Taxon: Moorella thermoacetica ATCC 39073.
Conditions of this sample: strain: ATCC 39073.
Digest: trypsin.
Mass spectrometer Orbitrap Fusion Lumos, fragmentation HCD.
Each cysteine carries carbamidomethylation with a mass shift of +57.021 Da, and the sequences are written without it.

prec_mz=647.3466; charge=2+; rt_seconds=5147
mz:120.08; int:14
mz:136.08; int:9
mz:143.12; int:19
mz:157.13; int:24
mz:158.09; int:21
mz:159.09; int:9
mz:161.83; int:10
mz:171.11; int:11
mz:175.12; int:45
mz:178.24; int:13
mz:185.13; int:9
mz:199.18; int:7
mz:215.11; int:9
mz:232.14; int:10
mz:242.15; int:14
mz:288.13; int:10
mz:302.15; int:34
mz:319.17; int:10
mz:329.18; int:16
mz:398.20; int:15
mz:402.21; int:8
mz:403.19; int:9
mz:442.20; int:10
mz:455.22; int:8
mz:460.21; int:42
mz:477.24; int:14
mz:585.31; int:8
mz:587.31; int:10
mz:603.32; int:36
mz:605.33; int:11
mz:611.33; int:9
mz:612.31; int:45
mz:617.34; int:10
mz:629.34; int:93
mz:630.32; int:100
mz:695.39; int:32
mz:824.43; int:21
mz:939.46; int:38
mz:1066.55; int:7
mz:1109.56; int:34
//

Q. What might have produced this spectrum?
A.
1. ALGIDEPFLYR	99%

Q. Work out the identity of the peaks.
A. imm(F) = 120.08, imm(Y) = 136.08, a2 = 157.13, y1-NH3 = 158.09, y1 = 175.12, b2 = 185.13, b3 = 242.15, y5 = 695.39, y6 = 824.43, y7 = 939.46, y9 = 1109.56

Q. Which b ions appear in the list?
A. b2 and b3.